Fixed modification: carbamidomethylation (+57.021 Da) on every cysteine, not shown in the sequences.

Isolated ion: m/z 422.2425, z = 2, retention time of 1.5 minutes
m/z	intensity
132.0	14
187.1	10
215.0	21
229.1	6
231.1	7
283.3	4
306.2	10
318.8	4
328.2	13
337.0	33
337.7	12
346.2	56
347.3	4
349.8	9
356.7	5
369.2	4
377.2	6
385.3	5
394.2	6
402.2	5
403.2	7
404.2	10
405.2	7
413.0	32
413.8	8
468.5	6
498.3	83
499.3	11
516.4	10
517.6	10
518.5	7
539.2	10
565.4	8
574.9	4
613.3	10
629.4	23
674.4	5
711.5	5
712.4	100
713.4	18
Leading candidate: DVLGLDVL (95%)
Mods: none
Theoretical neutral mass: 842.4749 Da
Backbone bonds with an ion: 6 of 7
Order taken from the database: D1-V2
Peak annotations: 132.0 y1 | 187.1 a2 | 215.0 b2 | 231.1 y2 | 328.2 b3 | 346.2 y3 | 385.3 b4 | 413.0 parent-H2O²⁺ | 498.3 b5 | 499.3 b5 isotope | 516.4 y5 | 613.3 b6 | 629.4 y6 | 712.4 b7 | 713.4 b7 isotope

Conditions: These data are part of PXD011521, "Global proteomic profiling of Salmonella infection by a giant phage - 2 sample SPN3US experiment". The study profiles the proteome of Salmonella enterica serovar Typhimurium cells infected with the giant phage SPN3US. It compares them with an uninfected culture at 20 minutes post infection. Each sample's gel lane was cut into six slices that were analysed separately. Digestion enzyme: trypsin. Note that the instrument was LTQ Orbitrap Velos. Fragment m/z values are accurate only to about 0.5.